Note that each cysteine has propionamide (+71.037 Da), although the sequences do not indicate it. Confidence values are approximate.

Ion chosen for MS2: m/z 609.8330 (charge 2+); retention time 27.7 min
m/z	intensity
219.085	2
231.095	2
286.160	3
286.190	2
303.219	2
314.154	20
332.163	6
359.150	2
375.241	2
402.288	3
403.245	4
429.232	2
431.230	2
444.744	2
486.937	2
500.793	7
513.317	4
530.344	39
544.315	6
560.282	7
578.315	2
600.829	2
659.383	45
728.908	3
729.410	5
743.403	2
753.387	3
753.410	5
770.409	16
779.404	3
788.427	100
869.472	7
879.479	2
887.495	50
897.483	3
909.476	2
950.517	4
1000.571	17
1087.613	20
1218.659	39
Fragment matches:
y2-NH3	286.190
y2	303.219
b3-H2O	314.154
b3	332.163
y3	402.288
int SLVE	429.232
b4	431.230
y9^2	500.793
y5-NH3	513.317
y5	530.344
y10^2	544.315
b5	560.282
p-H2O^2	600.829
y6	659.383
y7-H2O	770.409
y7	788.427
y8-H2O	869.472
y8	887.495
y9	1000.571
y10	1087.613
p	1218.659
Match: MSLVEEGAVKR
Probability: 99%
Mods: none
Calculated mass: 1217.6438 Da
Error: +6.3 ppm
Intensity explained: 88%
Bonds covered: 8 of 10
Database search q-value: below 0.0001

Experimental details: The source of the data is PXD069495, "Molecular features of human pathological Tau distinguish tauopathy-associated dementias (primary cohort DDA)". Organism(s): Homo sapiens. Sample details: material: cerebral cortex; clinical group: Alzheimer disease; extract: sarkosyl-insoluble fraction. Protease: trypsin. The peptides were measured on timsTOF Pro.